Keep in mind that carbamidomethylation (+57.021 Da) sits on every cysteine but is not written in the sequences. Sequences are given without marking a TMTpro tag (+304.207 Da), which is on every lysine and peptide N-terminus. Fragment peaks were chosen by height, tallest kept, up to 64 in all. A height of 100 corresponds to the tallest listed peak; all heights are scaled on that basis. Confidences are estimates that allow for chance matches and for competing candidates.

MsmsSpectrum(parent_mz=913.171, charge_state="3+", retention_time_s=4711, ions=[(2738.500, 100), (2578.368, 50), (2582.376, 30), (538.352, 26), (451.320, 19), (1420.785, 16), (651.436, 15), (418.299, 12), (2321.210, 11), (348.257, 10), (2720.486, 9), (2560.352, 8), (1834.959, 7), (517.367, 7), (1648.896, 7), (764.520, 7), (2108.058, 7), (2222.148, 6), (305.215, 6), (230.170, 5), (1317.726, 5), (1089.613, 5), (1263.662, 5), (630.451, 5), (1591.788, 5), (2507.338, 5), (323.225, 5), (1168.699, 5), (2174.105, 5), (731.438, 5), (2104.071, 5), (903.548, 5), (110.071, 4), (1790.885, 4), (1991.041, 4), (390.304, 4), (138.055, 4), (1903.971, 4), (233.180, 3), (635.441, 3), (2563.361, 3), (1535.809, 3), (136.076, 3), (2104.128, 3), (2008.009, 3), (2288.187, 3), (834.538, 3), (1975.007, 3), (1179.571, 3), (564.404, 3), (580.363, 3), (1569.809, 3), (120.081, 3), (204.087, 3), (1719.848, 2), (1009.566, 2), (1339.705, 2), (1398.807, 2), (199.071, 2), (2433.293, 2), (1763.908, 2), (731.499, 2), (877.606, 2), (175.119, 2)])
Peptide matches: {"IVITGDADIDHDQALAQAIK + a sodium ion in place of a proton (+21.982 Da) (site open)": "90%"}
Measured neutral mass: 2736.491 Da
Fragment annotation:
ion	m/z
imm(H)	110.071
cleaved tag	305.215
a1	390.304
b1	418.299
y1	451.320
b2	517.367
y2	564.404
b3	630.451
y3	635.441
b4	731.499
y5	834.538
b6	903.548
b8	1089.613
b10	1317.726
y10	1420.785
y11	1535.809
b12	1591.788
y12	1648.896
b13	1719.848
y13	1763.908
b14	1790.885
y14	1834.959
b15	1903.971
b16	1975.007
y17	2108.058
b18	2174.105

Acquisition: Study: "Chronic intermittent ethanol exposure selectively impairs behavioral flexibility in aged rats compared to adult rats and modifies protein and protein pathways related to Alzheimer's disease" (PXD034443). Taxonomy: Rattus norvegicus. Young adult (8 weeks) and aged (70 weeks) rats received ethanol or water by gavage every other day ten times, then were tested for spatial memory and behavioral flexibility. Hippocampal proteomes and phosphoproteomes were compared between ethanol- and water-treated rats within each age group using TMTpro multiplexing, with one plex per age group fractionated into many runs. Conditions of this sample: material: hippocampus; time: aged (70 weeks old at start); tmt mix: ethanol gavage and water gavage rats; fraction: 24. Proteolytic enzyme: trypsin. Spectrometer: Q Exactive HF.